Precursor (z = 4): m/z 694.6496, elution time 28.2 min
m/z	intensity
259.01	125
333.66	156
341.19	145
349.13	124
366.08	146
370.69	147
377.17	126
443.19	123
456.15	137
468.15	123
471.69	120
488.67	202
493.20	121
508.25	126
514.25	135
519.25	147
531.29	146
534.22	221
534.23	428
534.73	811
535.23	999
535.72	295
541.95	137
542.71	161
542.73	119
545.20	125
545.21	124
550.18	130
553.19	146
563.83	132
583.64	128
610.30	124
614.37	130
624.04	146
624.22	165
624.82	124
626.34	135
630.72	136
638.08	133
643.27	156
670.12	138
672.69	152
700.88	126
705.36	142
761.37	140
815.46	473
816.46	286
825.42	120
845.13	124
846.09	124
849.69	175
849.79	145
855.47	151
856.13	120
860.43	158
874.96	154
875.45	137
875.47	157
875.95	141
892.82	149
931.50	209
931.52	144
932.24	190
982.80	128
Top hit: VLQDSKLDKASVHEVVLVGGSTRIPK
Match confidence: firm
Mods: none | Elemental formula: C122H211N35O38 | Theoretical neutral mass: 2774.5654 Da | Matched intensity: 16% | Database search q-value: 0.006 | Precursor neutral mass: 2774.569 Da
Explained peaks:
- 341.19: b3
- 456.15: b4
- 514.25: b9^2 or y10^2
- 614.37: y5
- 815.46: y8
- 816.46: y8 isotope
- 825.42: b15^2
- 874.96: y17^2 or b16^2
- 931.50: b17^2

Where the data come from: organism=Euglena gracilis. Proteolysis: trypsin. The fragment scans are low resolution (about ±0.5 m/z).